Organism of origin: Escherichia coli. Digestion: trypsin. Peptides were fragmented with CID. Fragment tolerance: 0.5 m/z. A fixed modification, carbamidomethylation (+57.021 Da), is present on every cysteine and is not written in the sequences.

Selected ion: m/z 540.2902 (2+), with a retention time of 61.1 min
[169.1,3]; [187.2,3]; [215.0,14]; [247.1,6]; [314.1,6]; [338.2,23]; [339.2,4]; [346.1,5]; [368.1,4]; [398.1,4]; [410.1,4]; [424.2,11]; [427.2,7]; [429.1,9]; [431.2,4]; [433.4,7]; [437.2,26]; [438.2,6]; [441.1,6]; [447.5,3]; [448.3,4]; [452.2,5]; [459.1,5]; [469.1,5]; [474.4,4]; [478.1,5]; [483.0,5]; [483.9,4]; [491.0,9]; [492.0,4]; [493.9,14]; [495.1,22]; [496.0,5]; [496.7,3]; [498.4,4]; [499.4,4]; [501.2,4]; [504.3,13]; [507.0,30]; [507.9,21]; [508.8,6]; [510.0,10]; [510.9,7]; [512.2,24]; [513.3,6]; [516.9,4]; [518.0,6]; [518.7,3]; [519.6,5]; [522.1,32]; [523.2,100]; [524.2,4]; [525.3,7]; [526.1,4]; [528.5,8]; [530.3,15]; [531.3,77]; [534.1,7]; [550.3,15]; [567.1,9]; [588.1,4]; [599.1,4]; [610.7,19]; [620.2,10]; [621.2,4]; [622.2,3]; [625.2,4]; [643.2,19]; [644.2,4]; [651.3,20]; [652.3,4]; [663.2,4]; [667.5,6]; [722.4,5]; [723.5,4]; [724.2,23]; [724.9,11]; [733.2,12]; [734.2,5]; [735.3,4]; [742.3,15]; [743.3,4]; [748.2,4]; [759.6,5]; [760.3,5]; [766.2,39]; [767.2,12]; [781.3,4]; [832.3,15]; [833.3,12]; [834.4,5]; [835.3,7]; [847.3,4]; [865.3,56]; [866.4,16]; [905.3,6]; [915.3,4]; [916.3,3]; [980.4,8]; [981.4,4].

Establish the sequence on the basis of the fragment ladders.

For precursor m/z 540.2902 and charge 2+: neutral mass 1078.566 Da.

y ladder, read from the C-terminal end, beginning with water plus a proton (19.018):
y2 338.2: +319.2 = maybe R + Y; order not shown
y3 437.2: +99.0 = V
y4 550.3: +113.1 = L/I
y5 651.3: +101.0 = T
y6 766.2: +114.9 = D
y7 865.3: +99.1 = V
y8 980.4: +115.1 = D
Step from the final y ion to the whole peptide (MH+): 99.2 = V

b ions read from the N-terminal end; the starting point is a proton (1.007):
b2 215.0: +214.0 = maybe D + V, or L/I + T; order not shown
b3 314.1: +99.1 = V
b4 429.1: +115.0 = D
b6 643.2: +214.1 = maybe D + V, or L/I + T; order not shown
b7 742.3: +99.1 = V
b8 905.3: +163.0 = Y
The whole peptide (MH+ - H2O) lies 156.3 above the last b ion, matching R

For the matched peptide, VDVDTLVYR, the calculated mass is 1078.566 Da. Telling L from I takes more than these masses.

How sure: 99%
Peaks accounted for:
215.0: b2
314.1: b3
338.2: y2
424.2: y7-18^2
429.1: b4
437.2: y3
438.2: y3 isotope
512.2: b5-18
513.3: b5-18 isotope
531.3: precursor-18^2
550.3: y4
625.2: b6-18
643.2: b6
644.2: b6 isotope
651.3: y5
652.3: y5 isotope
724.2: b7-18
742.3: b7
743.3: b7 isotope
766.2: y6
767.2: y6 isotope
865.3: y7
866.4: y7 isotope
905.3: b8
980.4: y8
981.4: y8 isotope